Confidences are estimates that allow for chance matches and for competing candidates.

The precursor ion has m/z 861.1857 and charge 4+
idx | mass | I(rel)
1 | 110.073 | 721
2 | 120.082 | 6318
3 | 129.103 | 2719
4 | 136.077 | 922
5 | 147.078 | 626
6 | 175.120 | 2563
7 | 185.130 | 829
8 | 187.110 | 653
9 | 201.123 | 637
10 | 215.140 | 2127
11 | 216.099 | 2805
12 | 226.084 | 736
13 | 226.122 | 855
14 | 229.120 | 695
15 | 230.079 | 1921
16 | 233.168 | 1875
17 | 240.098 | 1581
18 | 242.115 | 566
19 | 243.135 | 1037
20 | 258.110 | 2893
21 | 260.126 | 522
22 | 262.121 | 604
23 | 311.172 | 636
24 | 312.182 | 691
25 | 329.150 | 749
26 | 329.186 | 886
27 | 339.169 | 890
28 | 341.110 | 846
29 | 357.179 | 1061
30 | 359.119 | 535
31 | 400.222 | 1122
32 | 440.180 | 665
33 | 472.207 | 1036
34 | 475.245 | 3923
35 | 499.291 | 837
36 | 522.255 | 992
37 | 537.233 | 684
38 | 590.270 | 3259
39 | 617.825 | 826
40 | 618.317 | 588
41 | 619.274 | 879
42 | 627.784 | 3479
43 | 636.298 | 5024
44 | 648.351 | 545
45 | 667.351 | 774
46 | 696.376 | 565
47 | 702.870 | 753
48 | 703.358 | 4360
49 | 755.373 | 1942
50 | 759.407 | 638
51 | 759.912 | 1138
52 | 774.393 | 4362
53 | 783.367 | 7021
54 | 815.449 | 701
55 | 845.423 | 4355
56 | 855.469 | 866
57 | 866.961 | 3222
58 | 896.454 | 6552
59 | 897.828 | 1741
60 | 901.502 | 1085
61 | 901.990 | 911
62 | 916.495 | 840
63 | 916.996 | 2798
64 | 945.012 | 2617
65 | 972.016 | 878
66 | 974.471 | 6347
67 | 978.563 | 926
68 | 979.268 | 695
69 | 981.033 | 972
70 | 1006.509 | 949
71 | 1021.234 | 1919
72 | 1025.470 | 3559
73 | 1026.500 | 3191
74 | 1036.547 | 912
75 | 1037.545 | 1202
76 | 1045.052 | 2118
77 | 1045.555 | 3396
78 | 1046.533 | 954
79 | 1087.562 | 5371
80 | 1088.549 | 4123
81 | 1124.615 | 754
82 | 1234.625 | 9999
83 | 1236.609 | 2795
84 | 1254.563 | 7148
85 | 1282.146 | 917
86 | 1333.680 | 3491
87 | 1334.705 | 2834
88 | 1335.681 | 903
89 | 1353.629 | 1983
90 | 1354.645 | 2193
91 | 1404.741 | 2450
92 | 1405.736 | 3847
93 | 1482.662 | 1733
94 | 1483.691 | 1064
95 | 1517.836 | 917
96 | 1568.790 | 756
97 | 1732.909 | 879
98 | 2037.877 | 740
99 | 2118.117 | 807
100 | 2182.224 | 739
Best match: RSMFNFLENDVEQVSQLAVFIEAALDYHR
P(correct): 0.99
Lower-ranked matches: none
PTMs: none
Precursor error: +9.1 ppm
Backbone bonds with an ion: 22 of 28
Observed mass: 3440.714 Da
Peak labels: 175.120 is y1; 312.182 is y2; 475.245 is y3; 590.270 is y4; 703.358 is y5; 774.393 is y6; 845.423 is y7; 974.471 is y8; 1087.562 is y9; 1234.625 is y10; 617.825 is y10²⁺; 1333.680 is y11; 667.351 is y11²⁺; 1404.741 is y12; 702.870 is y12²⁺; 1517.836 is y13; 759.407 is y13²⁺; 1732.909 is y15; 866.961 is y15²⁺; 916.495 is y16²⁺; 1045.052 is y18²⁺; 522.255 is b4; 636.298 is b5; 783.367 is b6; 896.454 is b7; 1254.563 is b10; 627.784 is b10²⁺; 1353.629 is b11; 1482.662 is b12; 972.016 is y17-NH3²⁺; 1036.547 is y18-NH3²⁺; 357.179 is b3-H2O; 619.274 is b5-NH3; 755.373 is a6; 185.130 is LA internal; 187.110 is VS internal; 201.123 is VE-CO internal; 215.140 is LE-CO internal; 216.099 is SQ internal; 229.120 is VE internal; 230.079 is ND internal; 240.098 is EQ-H2O internal; 243.135 is LE internal; 258.110 is EQ internal; 262.121 is FN internal; 311.172 is SQL-H2O internal; 329.150 is NDV internal; 329.186 is SQL internal; 341.110 is END-H2O internal; 359.119 is END internal; 400.222 is SQLA internal; 472.207 is LEND internal; 110.073 is Imm-H; 120.082 is Imm-F; 136.077 is Imm-Y; 759.912 is y13²⁺ M+1; 1045.555 is y18²⁺ M+1; 1405.736 is y12 M+1

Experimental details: Taxon: Homo sapiens. MS2 fragmentation method: HCD.